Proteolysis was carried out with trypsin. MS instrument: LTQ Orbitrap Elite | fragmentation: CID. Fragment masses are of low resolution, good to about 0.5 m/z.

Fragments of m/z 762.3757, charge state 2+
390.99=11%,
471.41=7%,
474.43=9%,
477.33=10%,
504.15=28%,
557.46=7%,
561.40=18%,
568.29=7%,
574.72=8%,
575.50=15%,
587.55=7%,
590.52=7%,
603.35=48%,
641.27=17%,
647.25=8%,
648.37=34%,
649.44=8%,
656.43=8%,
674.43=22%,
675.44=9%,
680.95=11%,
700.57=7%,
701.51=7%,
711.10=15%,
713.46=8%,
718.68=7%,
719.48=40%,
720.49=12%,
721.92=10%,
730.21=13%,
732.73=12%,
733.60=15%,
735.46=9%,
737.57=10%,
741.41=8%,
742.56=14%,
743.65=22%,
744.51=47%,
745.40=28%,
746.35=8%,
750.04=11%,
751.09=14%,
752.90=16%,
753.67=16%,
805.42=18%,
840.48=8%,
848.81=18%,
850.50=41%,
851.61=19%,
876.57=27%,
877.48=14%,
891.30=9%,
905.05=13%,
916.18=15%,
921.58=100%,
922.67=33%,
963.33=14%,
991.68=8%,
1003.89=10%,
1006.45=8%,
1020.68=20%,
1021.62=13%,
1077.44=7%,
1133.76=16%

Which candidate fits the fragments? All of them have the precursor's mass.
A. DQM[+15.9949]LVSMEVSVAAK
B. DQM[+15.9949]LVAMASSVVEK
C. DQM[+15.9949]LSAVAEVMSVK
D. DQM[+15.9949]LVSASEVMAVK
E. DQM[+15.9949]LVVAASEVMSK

B (DQM[+15.9949]LVAMASSVVEK). b and y ions matched to peaks: 8 for A, 16 for B, 5 for C, 8 for D and 8 for E.

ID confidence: firm
Fragment assignments: y9 (921.58); b5 (603.35); y8 (850.50); y7 (719.48); y6 (648.37); y9+i (922.67); b4 (504.15); b8 (876.57); b6 (674.43); y10 (1020.68); y8+i (851.61); b7 (805.42); y5 (561.40); p-H2O(2+) (753.67); y11 (1133.76); b8+i (877.48); y10+i (1021.62); y7+i (720.49); y4 (474.43); b6+i (675.44); y6+i (649.44); b6-H2O (656.43); y7-H2O (701.51)